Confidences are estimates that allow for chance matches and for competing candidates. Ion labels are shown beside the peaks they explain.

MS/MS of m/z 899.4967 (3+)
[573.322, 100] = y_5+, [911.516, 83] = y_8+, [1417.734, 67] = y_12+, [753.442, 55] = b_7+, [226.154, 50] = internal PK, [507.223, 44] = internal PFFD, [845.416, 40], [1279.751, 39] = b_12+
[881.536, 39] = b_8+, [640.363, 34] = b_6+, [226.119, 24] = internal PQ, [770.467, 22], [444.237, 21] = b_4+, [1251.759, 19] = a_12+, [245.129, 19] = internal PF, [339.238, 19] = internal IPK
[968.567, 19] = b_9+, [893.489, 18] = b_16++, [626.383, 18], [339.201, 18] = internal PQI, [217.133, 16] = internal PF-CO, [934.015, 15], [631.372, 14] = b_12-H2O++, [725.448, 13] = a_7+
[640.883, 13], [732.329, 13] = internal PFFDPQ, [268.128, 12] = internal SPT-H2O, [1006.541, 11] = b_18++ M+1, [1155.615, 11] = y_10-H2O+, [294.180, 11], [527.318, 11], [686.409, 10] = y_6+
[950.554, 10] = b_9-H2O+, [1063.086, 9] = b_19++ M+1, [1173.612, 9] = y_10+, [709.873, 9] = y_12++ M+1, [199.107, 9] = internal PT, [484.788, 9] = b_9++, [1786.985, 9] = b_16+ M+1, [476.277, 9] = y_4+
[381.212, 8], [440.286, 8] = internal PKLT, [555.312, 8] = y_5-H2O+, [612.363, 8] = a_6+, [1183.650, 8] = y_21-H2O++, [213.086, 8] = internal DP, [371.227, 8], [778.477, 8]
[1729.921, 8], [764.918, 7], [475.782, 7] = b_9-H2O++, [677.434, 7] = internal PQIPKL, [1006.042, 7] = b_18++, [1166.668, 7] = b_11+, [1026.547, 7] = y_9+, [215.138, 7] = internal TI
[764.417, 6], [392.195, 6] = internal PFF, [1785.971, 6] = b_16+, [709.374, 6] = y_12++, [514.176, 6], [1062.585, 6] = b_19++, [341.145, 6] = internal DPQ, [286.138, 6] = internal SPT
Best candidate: GRVMPVLKSPTIPFFDPQIPKLTD
Confidence in the match: firm
Other candidates: nothing close
Mods: none | Monoisotopic mass: 2695.4771 Da | Precursor error: -3.3 ppm | Cleavages seen: 13 of 23 | Source protein: Beta-casein (CSN2, P05814) | Protein positions: 112-135 | Taxon: Homo sapiens | Measured neutral mass: 2695.468 Da

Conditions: Species sampled: Homo sapiens. The study asks whether peptides from dietary cow's milk proteins pass into human breast milk. Breast milk from mothers drinking a cup of bovine milk daily was compared, in blinded assays, with milk from mothers on a strict dairy-free diet, using LC-MS/MS peptide identification alongside Western blot and ELISA. Recorded for this sample: material: breast milk. MS/MS fragmentation: HCD.